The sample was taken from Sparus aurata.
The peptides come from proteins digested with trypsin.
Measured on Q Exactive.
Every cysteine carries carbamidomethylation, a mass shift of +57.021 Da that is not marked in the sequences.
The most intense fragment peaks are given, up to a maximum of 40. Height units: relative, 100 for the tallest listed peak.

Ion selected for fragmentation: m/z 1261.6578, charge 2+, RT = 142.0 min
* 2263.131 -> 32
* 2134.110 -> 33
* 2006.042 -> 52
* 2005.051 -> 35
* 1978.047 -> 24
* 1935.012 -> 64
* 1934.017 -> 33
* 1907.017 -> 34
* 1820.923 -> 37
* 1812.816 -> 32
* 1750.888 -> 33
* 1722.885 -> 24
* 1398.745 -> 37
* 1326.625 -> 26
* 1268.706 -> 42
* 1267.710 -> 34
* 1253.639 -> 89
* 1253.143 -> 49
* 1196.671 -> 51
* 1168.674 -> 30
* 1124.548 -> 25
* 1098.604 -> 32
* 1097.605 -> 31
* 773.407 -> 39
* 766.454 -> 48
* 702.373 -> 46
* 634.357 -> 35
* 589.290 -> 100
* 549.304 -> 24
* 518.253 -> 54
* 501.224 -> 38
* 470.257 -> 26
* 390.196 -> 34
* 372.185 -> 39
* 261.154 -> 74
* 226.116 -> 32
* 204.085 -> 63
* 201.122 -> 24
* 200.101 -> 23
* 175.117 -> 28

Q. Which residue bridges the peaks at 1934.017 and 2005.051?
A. The gap is 71.034, which matches alanine (A), residue mass 71.037.

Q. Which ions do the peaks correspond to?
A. 261.154 y2; 390.196 y3; 518.253 y4; 589.290 y5; 702.373 y6; 773.407 y7; 1124.548 y10; 1326.625 y12; 766.454 b7; 1097.605 b10; 1196.671 b11; 1267.710 b12; 634.357 b12(2+); 1398.745 b13; 1820.923 b17; 1934.017 b18; 2005.051 b19; 372.185 y3-H2O; 501.224 y4-NH3; 1168.674 a11; 1253.143 p-NH3(2+); 200.101 AQ internal; 1098.604 b10+i; 1253.639 p-NH3(2+)+i; 1268.706 b12+i; 1935.012 b18+i; 2006.042 b19+i

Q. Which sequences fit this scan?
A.
* RLPALTNPYAVAMTSYALAQENK (firm, 99%)

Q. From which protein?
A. Complement C3-like (LOC115582874, A0A671YQN5), residues 1176 to 1198; the same sequence is also encoded elsewhere (other genes: 1).

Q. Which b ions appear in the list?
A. b7, b10, b11, b12, b13, b17, b18 and b19.

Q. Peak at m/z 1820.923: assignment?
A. The ion b17 accounts for m/z 1820.923: the first 17 residues (RLPALTNPYAVAMTSYA), charge 1+.

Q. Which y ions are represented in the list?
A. y2, y3, y4, y5, y6, y7, y10 and y12.